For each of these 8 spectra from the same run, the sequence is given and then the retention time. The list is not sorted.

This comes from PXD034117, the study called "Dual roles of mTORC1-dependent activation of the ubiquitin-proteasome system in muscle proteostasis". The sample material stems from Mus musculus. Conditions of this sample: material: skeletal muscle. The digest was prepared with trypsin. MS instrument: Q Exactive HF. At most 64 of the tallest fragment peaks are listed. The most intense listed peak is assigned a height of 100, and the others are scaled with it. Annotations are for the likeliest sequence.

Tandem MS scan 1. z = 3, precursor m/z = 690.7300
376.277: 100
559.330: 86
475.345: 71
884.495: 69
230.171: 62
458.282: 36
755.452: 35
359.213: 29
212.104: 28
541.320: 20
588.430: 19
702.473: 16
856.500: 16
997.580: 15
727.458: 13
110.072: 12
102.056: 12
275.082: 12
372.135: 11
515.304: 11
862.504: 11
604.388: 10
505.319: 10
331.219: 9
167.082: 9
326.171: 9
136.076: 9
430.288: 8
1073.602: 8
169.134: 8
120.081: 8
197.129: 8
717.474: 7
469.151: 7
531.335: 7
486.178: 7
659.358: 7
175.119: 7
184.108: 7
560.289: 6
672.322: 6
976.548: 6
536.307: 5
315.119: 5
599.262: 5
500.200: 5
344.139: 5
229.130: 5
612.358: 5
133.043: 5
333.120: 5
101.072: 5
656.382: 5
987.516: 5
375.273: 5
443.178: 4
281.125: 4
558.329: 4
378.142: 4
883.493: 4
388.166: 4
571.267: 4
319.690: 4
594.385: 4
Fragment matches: 376.277 y1 +K[TMT6plex], 475.345 y2 +V, 588.430 y3 +L, 702.473 y4 +N, 862.504 y5 +C[Carbamidomethyl], 976.548 y6 +N, 1073.602 y7 +P, 359.213 b1 +[TMT6plex]-E, 458.282 b2 +V, 559.330 b3 +T, 656.382 b4 +P, 755.452 b5 +V, 884.495 b6 +E, 997.580 b7 +L, 541.320 b3-H2O, 331.219 a1, 430.288 a2, 531.335 a3, 727.458 a5, 856.500 a6, 169.134 internal PV-CO, 184.108 internal PN-CO, 197.129 internal PV, 212.104 internal PN, 275.082 internal NC[Carbamidomethyl], 326.171 internal PVE, 372.135 internal PNC[Carbamidomethyl], 388.166 internal C[Carbamidomethyl]NL, 486.178 internal PNC[Carbamidomethyl]N, 536.307 internal PVELP, 599.262 internal PNC[Carbamidomethyl]NL, 102.056 immonium E, 133.043 immonium C(cam), 230.171 tag ion
Top hit: [TMT6plex]-EVTPVELPNC[Carbamidomethyl]NLVK[TMT6plex], probability 0.99
Elution time: 65.9 minutes

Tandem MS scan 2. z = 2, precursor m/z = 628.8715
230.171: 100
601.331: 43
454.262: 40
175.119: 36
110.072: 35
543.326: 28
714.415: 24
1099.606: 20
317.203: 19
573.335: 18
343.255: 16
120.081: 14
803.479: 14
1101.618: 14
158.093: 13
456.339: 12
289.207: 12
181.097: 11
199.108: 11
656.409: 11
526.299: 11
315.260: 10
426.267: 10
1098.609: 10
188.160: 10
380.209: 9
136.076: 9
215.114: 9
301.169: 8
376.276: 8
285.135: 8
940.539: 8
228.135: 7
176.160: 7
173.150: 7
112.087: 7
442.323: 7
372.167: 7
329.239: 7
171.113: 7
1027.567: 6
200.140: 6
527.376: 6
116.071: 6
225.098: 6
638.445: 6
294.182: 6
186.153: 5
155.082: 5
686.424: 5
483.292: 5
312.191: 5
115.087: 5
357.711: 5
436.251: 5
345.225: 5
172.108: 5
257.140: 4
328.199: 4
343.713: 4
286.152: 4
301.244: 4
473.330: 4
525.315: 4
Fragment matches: 175.119 y1 +R, 345.225 y3 +IG, 543.326 y5 +PT, 656.409 y6 +I, 803.479 y7 +F, 940.539 y8 +H, 317.203 b1 +[TMT6plex]-S, 454.262 b2 +H, 601.331 b3 +F, 714.415 b4 +I, 357.711 b4²⁺, 158.093 y1-NH3, 215.114 y2-NH3, 328.199 y3-NH3, 525.315 y5-H2O, 526.299 y5-NH3, 436.251 b2-H2O, 289.207 a1, 426.267 a2, 573.335 a3, 686.424 a4, 171.113 internal IG, 181.097 internal PT-H2O, 199.108 internal PT, 257.140 internal HF-CO, 285.135 internal HF, 294.182 internal IPT-H2O, 312.191 internal IPT, 110.072 immonium H, 112.087 immonium R-NH3, 120.081 immonium F, 230.171 tag ion
Top hit: [TMT6plex]-SHFIPTIGR, probability 0.99
Elution time: 36.0 minutes

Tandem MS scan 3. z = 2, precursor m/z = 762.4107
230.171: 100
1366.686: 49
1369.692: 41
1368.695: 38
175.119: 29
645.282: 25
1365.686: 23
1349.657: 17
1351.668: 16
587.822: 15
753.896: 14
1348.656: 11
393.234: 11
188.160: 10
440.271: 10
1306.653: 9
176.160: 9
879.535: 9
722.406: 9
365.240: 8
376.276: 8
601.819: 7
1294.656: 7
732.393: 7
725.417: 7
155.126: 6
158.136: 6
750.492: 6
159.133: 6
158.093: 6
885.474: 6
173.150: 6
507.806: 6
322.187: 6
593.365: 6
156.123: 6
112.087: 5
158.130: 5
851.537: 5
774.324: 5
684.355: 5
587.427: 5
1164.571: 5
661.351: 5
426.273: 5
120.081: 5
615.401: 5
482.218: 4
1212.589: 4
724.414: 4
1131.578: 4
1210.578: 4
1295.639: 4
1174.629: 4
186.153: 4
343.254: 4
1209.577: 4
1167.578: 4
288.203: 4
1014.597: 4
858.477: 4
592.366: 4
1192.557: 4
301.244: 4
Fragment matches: 175.119 y1 +R, 322.187 y2 +F, 482.218 y3 +C[Carbamidomethyl], 645.282 y4 +Y, 774.324 y5 +E, 1131.578 y6 +K[TMT6plex], 393.234 b1 +[TMT6plex]-Y, 750.492 b2 +K[TMT6plex], 879.535 b3 +E, 601.819 b5²⁺ +YC[Carbamidomethyl], 158.093 y1-NH3, 365.240 a1, 851.537 a3, 753.896 p-NH3²⁺, 112.087 immonium R-NH3, 120.081 immonium F, 230.171 tag ion
Top hit: [TMT6plex]-YK[TMT6plex]EYC[Carbamidomethyl]FR, probability 0.99
Elution time: 31.1 minutes

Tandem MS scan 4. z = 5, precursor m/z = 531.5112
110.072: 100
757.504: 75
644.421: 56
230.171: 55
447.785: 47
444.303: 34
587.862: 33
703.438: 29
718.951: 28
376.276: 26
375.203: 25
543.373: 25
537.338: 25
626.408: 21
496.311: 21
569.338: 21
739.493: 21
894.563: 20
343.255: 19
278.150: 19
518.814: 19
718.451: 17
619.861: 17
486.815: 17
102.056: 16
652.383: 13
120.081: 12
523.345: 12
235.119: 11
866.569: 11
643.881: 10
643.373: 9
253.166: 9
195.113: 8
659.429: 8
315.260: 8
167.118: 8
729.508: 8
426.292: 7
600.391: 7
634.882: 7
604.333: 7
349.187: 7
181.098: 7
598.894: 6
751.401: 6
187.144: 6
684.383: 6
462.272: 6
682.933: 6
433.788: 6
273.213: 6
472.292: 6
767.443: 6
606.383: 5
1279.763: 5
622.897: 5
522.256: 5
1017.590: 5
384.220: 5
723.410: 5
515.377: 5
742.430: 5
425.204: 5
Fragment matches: 376.276 y1 +K[TMT6plex], 523.345 y2 +F, 384.220 y4²⁺ +PM[Oxidation], 462.272 y5²⁺ +R, 518.814 y6²⁺ +L, 569.338 y7²⁺ +T, 619.861 y8²⁺ +T, 684.383 y9²⁺ +E, 343.255 b1 +[TMT6plex]-L, 444.303 b2 +T, 543.373 b3 +V, 644.421 b4 +T, 757.504 b5 +L, 894.563 b6 +H, 447.785 b6²⁺, 496.311 b7²⁺ +P, 606.383 y3-CH4SO, 703.438 y4-CH4SO, 486.815 y6-CH4SO²⁺, 537.338 y7-CH4SO²⁺, 587.862 y8-CH4SO²⁺, 652.383 y9-CH4SO²⁺, 426.292 b2-H2O, 626.408 b4-H2O, 739.493 b5-H2O, 634.882 b10-H2O²⁺, 315.260 a1, 515.377 a3, 729.508 a5, 866.569 a6, 167.118 internal PP-CO, 195.113 internal PP, 235.119 internal HP, 425.204 internal PPTE, 472.292 internal TTLR, 522.256 internal PPPTE, 102.056 immonium E, 110.072 immonium H, 120.081 immonium F, 230.171 tag ion
Top hit: [TMT6plex]-LTVTLHPPPTETTLRPM[Oxidation]FK[TMT6plex], probability 0.99
Elution time: 59.0 minutes

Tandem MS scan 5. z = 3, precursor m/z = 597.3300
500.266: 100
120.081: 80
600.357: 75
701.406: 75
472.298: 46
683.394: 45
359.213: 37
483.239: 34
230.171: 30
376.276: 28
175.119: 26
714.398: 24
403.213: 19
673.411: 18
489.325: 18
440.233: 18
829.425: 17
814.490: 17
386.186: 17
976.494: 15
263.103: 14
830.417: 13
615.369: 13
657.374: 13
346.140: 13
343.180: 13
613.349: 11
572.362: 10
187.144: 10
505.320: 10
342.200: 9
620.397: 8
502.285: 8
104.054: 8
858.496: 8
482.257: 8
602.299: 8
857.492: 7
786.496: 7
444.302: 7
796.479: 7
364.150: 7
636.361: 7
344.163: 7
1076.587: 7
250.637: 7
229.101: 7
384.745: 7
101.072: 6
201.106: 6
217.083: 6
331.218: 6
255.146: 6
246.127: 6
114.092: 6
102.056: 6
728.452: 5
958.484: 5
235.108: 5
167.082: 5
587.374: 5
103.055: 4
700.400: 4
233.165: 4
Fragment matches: 175.119 y1 +R, 403.213 y3 +PM, 500.266 y4 +P, 250.637 y4²⁺, 613.349 y5 +L, 714.398 y6 +T, 829.425 y7 +D, 976.494 y8 +F, 440.233 y11³⁺ +QTI, 359.213 b1 +[TMT6plex]-E, 472.298 b2 +L, 600.357 b3 +Q, 701.406 b4 +T, 814.490 b5 +I, 1076.587 b7 +FD, 386.186 y3-NH3, 482.257 y4-H2O, 483.239 y4-NH3, 958.484 y8-H2O, 683.394 b4-H2O, 796.479 b5-H2O, 331.218 a1, 444.302 a2, 572.362 a3, 673.411 a4, 786.496 a5, 201.106 internal PM-CO, 217.083 internal DT, 229.101 internal PM, 235.108 internal FD-CO, 263.103 internal FD, 346.140 internal FDT-H2O, 364.150 internal FDT, 101.072 immonium Q, 102.056 immonium E, 104.054 immonium M, 120.081 immonium F, 230.171 tag ion
Top hit: [TMT6plex]-ELQTIFDTLPPMR, probability 0.99
Elution time: 85.9 minutes

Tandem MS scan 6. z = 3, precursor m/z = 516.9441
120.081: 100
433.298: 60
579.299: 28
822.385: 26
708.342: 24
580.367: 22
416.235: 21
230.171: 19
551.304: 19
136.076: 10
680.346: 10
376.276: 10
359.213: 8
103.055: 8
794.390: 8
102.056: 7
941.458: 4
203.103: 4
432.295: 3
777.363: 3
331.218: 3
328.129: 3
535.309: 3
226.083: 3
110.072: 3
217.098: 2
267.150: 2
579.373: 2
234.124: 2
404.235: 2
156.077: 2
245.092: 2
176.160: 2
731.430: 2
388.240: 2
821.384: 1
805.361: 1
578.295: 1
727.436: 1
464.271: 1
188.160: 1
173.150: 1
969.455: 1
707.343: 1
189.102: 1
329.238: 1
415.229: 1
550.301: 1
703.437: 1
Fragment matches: 376.276 y1 +K[TMT6plex], 433.298 y2 +G, 580.367 y3 +F, 727.436 y4 +F, 359.213 b1 +[TMT6plex]-E, 416.235 b2 +G, 579.299 b3 +Y, 708.342 b4 +E, 822.385 b5 +N, 969.455 b6 +F, 805.361 b5-NH3, 331.218 a1, 388.240 a2, 551.304 a3, 680.346 a4, 794.390 a5, 941.458 a6, 102.056 immonium E, 120.081 immonium F, 136.076 immonium Y, 230.171 tag ion
Top hit: [TMT6plex]-EGYENFFGK[TMT6plex], probability 0.99
Elution time: 60.4 minutes

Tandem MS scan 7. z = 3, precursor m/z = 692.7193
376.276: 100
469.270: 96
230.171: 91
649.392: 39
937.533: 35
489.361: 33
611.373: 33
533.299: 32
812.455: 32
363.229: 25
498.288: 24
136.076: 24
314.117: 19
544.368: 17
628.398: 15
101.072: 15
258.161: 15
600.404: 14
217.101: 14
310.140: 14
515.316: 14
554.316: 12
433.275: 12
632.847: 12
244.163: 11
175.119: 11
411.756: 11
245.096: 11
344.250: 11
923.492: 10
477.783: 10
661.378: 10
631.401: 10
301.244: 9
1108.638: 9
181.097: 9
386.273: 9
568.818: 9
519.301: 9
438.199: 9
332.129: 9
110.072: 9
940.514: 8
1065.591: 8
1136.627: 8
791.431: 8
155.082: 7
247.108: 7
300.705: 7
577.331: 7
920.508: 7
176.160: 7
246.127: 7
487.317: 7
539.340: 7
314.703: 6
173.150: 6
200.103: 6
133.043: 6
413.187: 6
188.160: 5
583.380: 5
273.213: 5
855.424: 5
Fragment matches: 376.276 y1 +K[TMT6plex], 489.361 y2 +I, 649.392 y3 +C[Carbamidomethyl], 812.455 y4 +Y, 940.514 y5 +Q, 386.273 b1 +[TMT6plex]-R, 515.316 b2 +E, 258.161 b2²⁺, 628.398 b3 +L, 314.703 b3²⁺, 363.229 b4²⁺ +P, 411.756 b5²⁺ +P, 937.533 b6 +D, 469.270 b6²⁺, 1065.591 b7 +Q, 533.299 b7²⁺, 1136.627 b8 +A, 568.818 b8²⁺, 632.847 b9²⁺ +Q, 923.492 y5-NH3, 498.288 b2-NH3, 611.373 b3-NH3, 920.508 b6-NH3, 487.317 a2, 600.404 a3, 1108.638 a8, 200.103 internal QA, 310.140 internal PPD, 438.199 internal PPDQ, 101.072 immonium Q, 133.043 immonium C(cam), 136.076 immonium Y, 230.171 tag ion
Top hit: [TMT6plex]-RELPPDQAQYC[Carbamidomethyl]IK[TMT6plex], probability 0.99
Elution time: 42.8 minutes

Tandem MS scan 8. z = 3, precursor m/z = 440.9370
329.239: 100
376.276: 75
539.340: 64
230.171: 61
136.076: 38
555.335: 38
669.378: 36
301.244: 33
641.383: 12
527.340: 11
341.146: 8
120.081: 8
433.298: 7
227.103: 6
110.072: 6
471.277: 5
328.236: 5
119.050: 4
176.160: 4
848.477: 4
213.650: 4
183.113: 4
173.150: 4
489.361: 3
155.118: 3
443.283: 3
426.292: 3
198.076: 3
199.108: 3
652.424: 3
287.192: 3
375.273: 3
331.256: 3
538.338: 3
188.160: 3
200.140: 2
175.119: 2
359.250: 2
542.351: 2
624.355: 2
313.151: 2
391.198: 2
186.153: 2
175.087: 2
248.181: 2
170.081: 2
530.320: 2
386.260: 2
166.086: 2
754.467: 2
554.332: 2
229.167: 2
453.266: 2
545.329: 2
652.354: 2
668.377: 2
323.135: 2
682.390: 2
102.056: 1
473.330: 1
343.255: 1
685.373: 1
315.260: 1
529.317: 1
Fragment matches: 376.276 y1 +K[TMT6plex], 539.340 y2 +Y, 652.424 y3 +I, 329.239 b1 +[TMT6plex]-V, 426.292 b2 +P, 555.335 b3 +E, 669.378 b4 +N, 359.250 y1-NH3, 652.354 b4-NH3, 301.244 a1, 527.340 a3, 641.383 a4, 199.108 internal PE-CO, 227.103 internal PE, 323.135 internal PEN-H2O, 341.146 internal PEN, 391.198 internal NIY, 102.056 immonium E, 136.076 immonium Y, 230.171 tag ion
Top hit: [TMT6plex]-VPENIYK[TMT6plex], probability 0.99
Elution time: 45.4 minutes